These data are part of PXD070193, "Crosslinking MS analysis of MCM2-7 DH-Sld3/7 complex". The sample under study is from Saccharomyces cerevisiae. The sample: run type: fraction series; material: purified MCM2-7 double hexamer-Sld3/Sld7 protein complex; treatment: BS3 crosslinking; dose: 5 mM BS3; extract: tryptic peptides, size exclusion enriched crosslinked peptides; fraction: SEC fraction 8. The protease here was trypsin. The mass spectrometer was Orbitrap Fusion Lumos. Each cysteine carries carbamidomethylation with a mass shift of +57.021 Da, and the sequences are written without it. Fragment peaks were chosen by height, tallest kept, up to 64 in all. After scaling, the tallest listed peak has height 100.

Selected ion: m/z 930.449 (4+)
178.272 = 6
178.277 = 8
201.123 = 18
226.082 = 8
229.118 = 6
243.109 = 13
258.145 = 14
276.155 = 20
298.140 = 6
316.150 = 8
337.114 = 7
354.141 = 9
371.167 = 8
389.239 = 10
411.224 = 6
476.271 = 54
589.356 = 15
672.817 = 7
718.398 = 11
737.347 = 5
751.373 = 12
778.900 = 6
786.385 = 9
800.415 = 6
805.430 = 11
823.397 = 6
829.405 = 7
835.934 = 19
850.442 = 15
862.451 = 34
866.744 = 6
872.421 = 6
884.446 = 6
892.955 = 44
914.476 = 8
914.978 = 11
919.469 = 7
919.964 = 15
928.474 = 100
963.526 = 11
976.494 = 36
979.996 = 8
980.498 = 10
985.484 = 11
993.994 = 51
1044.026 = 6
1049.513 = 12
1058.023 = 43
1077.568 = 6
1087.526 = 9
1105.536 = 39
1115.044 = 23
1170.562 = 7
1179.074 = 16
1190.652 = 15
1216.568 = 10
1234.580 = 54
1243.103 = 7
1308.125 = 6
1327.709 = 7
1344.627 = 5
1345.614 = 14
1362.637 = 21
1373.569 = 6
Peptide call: DISIANHVINIHTGNANAMQNQQEENGSEISIEK (confidence 99%)
Mods: none
Calculated monoisotopic mass: 3717.7653 Da
Explained intensity: 87%
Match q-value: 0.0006
Organism: Saccharomyces cerevisiae
Measured neutral mass: 3717.767 Da
Order not shown by the fragments: D1-I2, I4-H7, T13-N15, E33-K34
Annotated peaks: 276.155: y2; 389.239: y3; 476.271: y4; 589.356: y5; 718.398: y6; 805.430: y7; 862.451: y8; 976.494: y9; 1105.536: y10; 1234.580: y11; 1362.637: y12; 229.118: b2; 316.150: b3; 751.373: b7; 850.442: b8; 963.526: b9; 1077.568: b10; 1190.652: b11; 1327.709: b12; 800.415: b15^2; 835.934: b16^2; 892.955: b17^2; 928.474: b18^2; 993.994: b19^2; 1058.023: b20^2; 1115.044: b21^2; 1179.074: b22^2; 786.385: b22^3; 1243.103: b23^2; 258.145: y2-H2O; 1087.526: y10-H2O; 1216.568: y11-H2O; 1344.627: y12-H2O; 1345.614: y12-NH3; 672.817: y12-H2O^2; 298.140: b3-H2O; 411.224: b4-H2O; 884.446: b17-NH3^2; 919.469: b18-H2O^2; 919.964: b18-NH3^2; 985.484: b19-NH3^2; 1049.513: b20-NH3^2; 1170.562: b22-NH3^2; 201.123: a2; 243.109: int QN; 371.167: int QNQ